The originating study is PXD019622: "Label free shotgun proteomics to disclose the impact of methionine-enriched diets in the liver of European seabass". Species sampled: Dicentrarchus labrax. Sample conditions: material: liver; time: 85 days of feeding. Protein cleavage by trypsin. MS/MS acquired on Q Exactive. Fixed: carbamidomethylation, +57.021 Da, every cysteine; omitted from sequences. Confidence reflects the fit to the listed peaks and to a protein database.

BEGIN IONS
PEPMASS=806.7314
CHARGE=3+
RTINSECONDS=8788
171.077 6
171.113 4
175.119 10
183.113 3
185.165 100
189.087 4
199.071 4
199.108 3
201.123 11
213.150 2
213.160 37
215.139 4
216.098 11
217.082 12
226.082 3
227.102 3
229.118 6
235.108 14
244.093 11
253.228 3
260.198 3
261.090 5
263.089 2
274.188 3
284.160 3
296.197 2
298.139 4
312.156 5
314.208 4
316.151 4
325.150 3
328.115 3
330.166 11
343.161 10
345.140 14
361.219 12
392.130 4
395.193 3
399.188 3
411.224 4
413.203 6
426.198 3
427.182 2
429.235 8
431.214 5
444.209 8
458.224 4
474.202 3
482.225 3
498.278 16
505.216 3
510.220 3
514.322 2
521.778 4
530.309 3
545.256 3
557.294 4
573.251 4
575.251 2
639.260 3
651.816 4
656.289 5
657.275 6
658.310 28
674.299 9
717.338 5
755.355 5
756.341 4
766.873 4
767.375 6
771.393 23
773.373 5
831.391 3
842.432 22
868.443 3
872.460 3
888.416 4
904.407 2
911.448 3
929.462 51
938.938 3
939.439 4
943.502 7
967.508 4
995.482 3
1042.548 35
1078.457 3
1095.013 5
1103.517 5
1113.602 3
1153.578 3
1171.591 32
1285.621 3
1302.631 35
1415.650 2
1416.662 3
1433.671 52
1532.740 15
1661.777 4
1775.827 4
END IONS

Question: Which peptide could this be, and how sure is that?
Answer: LVTDLTNEVMMELSALCHSVR
Match confidence: 0.99

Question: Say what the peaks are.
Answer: 175.12 is y1, 183.11 is internal VT-H2O, 185.17 is a2, 189.09 is internal TD-CO, 199.07 is internal TD-H2O, 201.12 is internal VT, 213.16 is b2, 215.14 is internal LT, 216.10 is internal TN, 217.08 is internal TD, 226.08 is internal NE-H2O, 229.12 is internal DL, 244.09 is internal NE, 261.09 is internal ME, 263.09 is internal MM, 274.19 is y2, 296.20 is b3-H2O, 298.14 is internal VTD-H2O, 312.16 is internal TDL-H2O, 314.21 is b3, 316.15 is internal VTD, 325.15 is internal NEV-H2O, 330.17 is internal TDL, 343.16 is internal NEV, 345.14 is internal TNE, 361.22 is y3, 392.13 is internal MME, 411.22 is b4-H2O, 413.20 is y7-NH3(2+), 429.24 is b4, 431.21 is internal TDLT, 444.21 is internal DLTN, 458.22 is internal LTNE, 474.20 is internal NEVM, 498.28 is y4, 505.22 is internal MMEL, 521.78 is y9(2+), 651.82 is y11(2+), 658.31 is y5, 717.34 is y12(2+), 766.87 is y13(2+), 767.38 is y13(2+)+i, 771.39 is y6, 831.39 is y14(2+), 842.43 is y7, 868.44 is b8-H2O, 888.42 is y15(2+), 911.45 is y8-H2O, 929.46 is y8, 938.94 is y16(2+), 939.44 is y16(2+)+i, 967.51 is b9-H2O, 995.48 is y17(2+), 1042.55 is y9, 1095.01 is y19-NH3(2+), 1103.52 is y19(2+), 1153.58 is y10-H2O, 1171.59 is y10, 1302.63 is y11, 1415.65 is y12-H2O, 1416.66 is y12-H2O+i, 1433.67 is y12, 1532.74 is y13, 1661.78 is y14, 1775.83 is y15

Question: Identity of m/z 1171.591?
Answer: m/z 1171.591 corresponds to y10, i.e. the last 10 residues (ELSALCHSVR), charge 1+.

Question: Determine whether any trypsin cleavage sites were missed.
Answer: No missed cleavages.